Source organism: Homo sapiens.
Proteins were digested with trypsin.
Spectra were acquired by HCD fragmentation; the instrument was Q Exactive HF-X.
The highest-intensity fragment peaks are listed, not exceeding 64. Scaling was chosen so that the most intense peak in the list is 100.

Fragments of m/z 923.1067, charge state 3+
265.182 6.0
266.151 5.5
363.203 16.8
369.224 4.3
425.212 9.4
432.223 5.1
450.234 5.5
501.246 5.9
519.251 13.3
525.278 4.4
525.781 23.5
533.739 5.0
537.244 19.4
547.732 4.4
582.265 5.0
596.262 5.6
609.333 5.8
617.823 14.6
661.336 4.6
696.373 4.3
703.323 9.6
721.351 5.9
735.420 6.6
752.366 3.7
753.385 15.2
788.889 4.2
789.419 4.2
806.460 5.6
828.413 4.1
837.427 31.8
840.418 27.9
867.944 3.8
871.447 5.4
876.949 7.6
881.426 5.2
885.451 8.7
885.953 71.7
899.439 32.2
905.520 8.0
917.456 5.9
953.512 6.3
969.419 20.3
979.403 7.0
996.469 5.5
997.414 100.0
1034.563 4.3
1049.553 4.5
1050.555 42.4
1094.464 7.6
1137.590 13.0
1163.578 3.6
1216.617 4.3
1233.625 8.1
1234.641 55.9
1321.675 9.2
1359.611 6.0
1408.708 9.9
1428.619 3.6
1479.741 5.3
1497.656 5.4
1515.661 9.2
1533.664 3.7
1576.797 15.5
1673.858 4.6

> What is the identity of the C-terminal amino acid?
Residue: lysine (K).

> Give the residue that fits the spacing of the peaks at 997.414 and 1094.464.
Between the peaks lies a gap of 97.050, matching proline (P), for which the residue mass is 97.053.

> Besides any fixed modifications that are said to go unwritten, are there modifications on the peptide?
Yes; phosphorylation on S8, carbamidomethylation on C26 and a SILAC label on K29.

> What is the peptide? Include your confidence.
1. GGPTSHPS(ph)PVPPPASSPSPLSGSALC(cam)GGK(+4) (confidence 98%)

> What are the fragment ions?
ion	m/z
y3	265.18
int PPA	266.15
int PPPA	363.20
y4	425.21
int PPPAS	450.23
y11²⁺	525.78
b6	537.24
b11²⁺	547.73
b12²⁺	596.26
y6	609.33
y13²⁺	617.82
y14²⁺	661.34
y7	696.37
b8-H3PO4	703.32
y8	753.39
y18-H2O²⁺	828.41
y18²⁺	837.43
y9	840.42
y19-H2O²⁺	876.95
y19²⁺	885.95
b10-H3PO4	899.44
y10	953.51
a10	969.42
b10-H2O	979.40
b10	997.41
y11	1050.56
b11	1094.46
y12	1137.59
y13-H2O	1216.62
y13	1234.64
y14	1321.68
b14	1359.61
y15	1408.71
b15-H2O	1428.62
y16	1479.74
b16-H2O	1515.66
b16	1533.66
y17	1576.80
y18	1673.86

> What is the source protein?
Transcription initiation factor TFIID subunit 6 (TAF6, P49848), residues 619 to 647.